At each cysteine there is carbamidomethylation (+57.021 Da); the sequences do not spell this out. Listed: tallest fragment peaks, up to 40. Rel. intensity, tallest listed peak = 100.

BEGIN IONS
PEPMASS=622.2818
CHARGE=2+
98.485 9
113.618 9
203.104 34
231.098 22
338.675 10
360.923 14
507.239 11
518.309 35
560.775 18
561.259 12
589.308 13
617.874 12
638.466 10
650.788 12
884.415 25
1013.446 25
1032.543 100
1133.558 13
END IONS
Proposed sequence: TEESETSRPHA
How sure: low, 60%
Peak assignments: a2 at 203.104; y9 at 1013.446; y8 at 884.415; b2 at 231.098; y9++ at 507.239

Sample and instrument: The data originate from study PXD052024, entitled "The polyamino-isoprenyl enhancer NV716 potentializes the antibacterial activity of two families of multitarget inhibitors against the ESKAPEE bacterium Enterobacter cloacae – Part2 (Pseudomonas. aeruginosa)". Organism of origin: Pseudomonas aeruginosa BWHPSA046. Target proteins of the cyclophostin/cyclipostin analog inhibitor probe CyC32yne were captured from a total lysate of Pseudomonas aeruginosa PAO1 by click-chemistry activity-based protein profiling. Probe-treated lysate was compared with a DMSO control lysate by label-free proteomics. Peptides were generated by digestion with trypsin. Instrument: Q Exactive Plus. Where isotope peaks gave a fragment's charge, it was converted to its singly charged m/z.